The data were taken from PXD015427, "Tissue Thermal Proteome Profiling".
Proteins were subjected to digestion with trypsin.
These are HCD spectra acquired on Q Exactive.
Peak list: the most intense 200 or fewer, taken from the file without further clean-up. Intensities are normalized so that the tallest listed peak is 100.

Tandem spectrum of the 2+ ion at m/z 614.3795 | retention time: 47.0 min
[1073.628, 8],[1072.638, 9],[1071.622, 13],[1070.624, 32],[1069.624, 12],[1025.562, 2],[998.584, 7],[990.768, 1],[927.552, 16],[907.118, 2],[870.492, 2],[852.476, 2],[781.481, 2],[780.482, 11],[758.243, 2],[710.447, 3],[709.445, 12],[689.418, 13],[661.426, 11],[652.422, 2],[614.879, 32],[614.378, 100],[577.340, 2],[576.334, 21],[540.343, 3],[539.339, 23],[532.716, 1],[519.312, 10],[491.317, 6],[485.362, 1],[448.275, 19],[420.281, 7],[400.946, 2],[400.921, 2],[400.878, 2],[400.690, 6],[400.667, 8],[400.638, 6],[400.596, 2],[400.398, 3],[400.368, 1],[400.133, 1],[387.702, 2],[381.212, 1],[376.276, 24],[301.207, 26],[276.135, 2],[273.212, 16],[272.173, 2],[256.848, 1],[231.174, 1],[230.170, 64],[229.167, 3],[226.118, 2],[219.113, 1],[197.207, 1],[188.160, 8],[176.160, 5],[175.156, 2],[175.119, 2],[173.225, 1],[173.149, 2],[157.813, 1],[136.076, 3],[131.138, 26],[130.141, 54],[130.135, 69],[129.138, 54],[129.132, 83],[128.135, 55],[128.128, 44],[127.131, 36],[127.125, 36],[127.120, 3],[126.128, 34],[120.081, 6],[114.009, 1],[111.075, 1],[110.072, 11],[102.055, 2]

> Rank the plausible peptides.
[+229.1629]-AFAGIYK[+229.1629]
Chance of being right: 99%
Also possible: n/a

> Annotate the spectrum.
120.08: imm. F | 126.13: tag reporter | 127.12: tag reporter | 127.13: tag reporter | 127.13: tag reporter | 128.13: tag reporter | 128.14: tag reporter | 129.13: tag reporter | 129.14: tag reporter | 130.14: tag reporter | 130.14: tag reporter | 131.14: tag reporter | 136.08: imm. Y | 219.11: int FA | 230.17: tag ion | 231.17: tag ion M+1 | 273.21: a1 | 276.14: int FAG | 301.21: b1 | 376.28: y1 | 420.28: a2 | 448.28: b2 | 491.32: a3 | 519.31: b3 | 539.34: y2 | 540.34: y2 M+1 | 576.33: b4 | 577.34: b4 M+1 | 614.38: precursor^2 | 614.88: precursor^2 M+1 | 652.42: y3 | 661.43: a5 | 689.42: b5 | 709.45: y4 | 710.45: y4 M+1 | 780.48: y5 | 781.48: y5 M+1 | 852.48: b6 | 927.55: y6

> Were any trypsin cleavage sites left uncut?
No, none.

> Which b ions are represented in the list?
b1, b2, b3, b4, b5 and b6.